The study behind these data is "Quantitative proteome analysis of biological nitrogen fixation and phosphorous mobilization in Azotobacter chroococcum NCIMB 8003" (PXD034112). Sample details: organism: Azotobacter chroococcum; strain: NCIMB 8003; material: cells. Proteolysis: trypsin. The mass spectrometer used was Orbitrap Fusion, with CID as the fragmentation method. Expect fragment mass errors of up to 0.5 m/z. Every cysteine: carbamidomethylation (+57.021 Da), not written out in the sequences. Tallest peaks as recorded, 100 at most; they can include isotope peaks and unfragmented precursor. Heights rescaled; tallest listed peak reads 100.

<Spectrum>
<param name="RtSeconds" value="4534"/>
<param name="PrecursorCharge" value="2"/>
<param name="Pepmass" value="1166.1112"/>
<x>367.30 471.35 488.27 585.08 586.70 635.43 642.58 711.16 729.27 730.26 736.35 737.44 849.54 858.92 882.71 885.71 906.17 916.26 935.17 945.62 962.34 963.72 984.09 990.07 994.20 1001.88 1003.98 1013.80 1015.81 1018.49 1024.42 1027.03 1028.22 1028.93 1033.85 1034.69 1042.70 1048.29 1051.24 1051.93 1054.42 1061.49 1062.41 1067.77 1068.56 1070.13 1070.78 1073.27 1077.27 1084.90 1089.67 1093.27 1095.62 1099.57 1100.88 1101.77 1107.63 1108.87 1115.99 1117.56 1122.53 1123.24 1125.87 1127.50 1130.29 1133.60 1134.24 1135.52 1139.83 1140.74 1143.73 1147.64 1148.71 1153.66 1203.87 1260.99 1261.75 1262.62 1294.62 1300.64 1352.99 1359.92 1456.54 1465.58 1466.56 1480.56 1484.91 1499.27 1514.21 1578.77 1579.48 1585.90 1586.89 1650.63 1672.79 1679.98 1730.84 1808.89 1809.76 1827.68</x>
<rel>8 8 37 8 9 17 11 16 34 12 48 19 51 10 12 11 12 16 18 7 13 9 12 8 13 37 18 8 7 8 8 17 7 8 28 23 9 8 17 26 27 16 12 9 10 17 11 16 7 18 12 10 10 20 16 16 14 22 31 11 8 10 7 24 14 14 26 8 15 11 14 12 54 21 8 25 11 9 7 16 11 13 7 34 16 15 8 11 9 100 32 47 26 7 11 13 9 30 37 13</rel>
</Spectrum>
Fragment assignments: 1578.77 is b16-NH3, 849.54 is y7, 736.35 is y6, 1585.90 is y14, 1001.88 is y19++, 488.27 is y4, 729.27 is b8-NH3, 1033.85 is y9, 1054.42 is b11-NH3, 1586.89 is y14 iso1, 1260.99 is y11, 1034.69 is y9 iso1, 737.44 is y6 iso1, 635.43 is y5, 916.26 is y17++, 1359.92 is y12, 730.26 is b8-NH3 iso1, 1672.79 is y15, 471.35 is y4-NH3, 585.08 is b6-NH3, 1015.81 is y9-H2O, 945.62 is y8-NH3
Putative IDs:
- QAEGDTGSPEVQVALLTFNINK - high, 99%
Elemental formula: C101H163N27O36
Calculated mass: 2330.1754 Da
Precursor mass error: +13.9 ppm
Explained intensity: 35%
Cleavages seen: 11 of 21
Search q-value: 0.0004
Observed mass: 2330.208 Da
Order taken from the database: Q1-E3, G4-D5, T6-G7, P9-E10, Q12-V13, A14-L15, N19-K22